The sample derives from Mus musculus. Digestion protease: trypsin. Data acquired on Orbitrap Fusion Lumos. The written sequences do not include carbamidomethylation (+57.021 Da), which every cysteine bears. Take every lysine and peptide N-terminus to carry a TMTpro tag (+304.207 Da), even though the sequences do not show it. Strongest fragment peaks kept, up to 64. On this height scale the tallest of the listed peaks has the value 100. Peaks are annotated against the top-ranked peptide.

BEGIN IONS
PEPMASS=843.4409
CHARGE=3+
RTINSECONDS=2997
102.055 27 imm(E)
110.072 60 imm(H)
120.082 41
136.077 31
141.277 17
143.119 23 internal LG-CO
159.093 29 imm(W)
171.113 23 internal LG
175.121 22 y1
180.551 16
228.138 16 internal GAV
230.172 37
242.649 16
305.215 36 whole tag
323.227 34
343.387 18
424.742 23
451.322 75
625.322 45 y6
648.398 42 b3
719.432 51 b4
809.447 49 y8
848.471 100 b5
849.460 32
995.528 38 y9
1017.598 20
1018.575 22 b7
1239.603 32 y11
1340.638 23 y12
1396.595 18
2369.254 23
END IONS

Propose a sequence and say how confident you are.
LTEAELGAVTDEWALGAHQGR [99%]

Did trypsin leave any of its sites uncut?
No site was missed.